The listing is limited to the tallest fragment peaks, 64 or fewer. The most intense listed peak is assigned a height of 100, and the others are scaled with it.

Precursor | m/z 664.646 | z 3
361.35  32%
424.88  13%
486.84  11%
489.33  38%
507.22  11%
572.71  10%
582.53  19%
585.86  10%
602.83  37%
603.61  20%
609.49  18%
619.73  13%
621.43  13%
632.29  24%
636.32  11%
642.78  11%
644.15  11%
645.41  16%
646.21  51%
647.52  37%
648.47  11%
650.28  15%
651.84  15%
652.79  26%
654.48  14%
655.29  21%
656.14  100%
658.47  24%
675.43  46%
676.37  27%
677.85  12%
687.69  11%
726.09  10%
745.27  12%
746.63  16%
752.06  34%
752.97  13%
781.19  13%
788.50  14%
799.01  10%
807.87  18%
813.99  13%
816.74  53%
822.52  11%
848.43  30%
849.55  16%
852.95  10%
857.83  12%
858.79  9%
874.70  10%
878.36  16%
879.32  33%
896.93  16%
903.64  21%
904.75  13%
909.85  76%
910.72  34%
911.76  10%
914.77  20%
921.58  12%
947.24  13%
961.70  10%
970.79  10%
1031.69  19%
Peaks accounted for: 361.35 (y2+), 424.88 (b7++), 489.33 (y3+), 602.83 (b10++), 675.43 (y4+), 676.37 (y4+ isotope), 788.50 (y5+), 816.74 (b13++), 848.43 (b7+), 849.55 (b7+ isotope), 903.64 (y6+), 904.75 (y6+ isotope), 909.85 (b14++), 1031.69 (y7+)
Shortlist: {"RM[Oxidation]TDQEAIQDLWQWR": 0.99}
Chemical formula: C86H130N26O27S
Calculated monoisotopic mass: 1990.9319 Da
Cleavages seen: 8 of 14
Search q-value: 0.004
Species: Homo sapiens
Observed mass: 1990.916 Da
Order not shown by the fragments: R1-A7

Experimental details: Sample from Homo sapiens. Cleaved with trypsin. Fragmentation: CID; instrument: LTQ Orbitrap Velos. Fragments were measured at unit resolution, so match them within 0.5 m/z.